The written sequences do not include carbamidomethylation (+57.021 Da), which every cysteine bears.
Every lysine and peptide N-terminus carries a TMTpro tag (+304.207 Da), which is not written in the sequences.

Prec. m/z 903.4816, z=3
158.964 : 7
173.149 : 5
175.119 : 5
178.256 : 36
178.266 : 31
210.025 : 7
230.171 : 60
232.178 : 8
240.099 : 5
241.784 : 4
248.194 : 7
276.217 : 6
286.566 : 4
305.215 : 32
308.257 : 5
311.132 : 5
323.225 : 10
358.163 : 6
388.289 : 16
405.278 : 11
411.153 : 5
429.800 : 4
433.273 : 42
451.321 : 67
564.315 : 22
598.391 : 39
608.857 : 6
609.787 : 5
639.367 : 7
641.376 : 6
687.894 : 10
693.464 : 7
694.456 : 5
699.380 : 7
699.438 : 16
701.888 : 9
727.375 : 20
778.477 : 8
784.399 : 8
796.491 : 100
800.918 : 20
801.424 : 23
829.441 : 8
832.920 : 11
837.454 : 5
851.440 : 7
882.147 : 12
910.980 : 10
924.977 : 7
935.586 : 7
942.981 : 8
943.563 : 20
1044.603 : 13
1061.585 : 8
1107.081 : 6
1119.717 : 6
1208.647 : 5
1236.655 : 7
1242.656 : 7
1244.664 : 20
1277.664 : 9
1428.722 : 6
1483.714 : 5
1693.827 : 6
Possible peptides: {"QMYGKGEM(+15.99)DTFPTFK": "near certain"}
Elemental formula: C104[13C]21H193N21[15N]6O34S2; Monoisotopic mass: 2707.4171 Da; Intensity explained: 49%; Bonds covered: 12 of 14; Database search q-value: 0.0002; Protein's organism: Mus musculus; Observed mass: 2707.423 Da; Order taken from the database: G6-E7, M8-D9
Peak labels: 305.215 cleaved tag, 405.278 a1, 433.273 b1, 451.321 y1, 564.315 b2, 598.391 y2, 608.857 b5²⁺, 699.380 a3, 699.438 y3, 701.888 b7²⁺, 727.375 b3, 778.477 y4-H2O, 784.399 b4, 796.491 y4, 832.920 b9²⁺, 882.147 prec-CH4SO³⁺, 943.563 y5, 1044.603 y6

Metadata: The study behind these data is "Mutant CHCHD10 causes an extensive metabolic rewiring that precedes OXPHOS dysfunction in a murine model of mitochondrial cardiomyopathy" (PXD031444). organism=Mus musculus. Recorded for this sample: material: heart. Protein cleavage by trypsin. How were the spectra acquired? On Orbitrap Fusion Lumos, using HCD.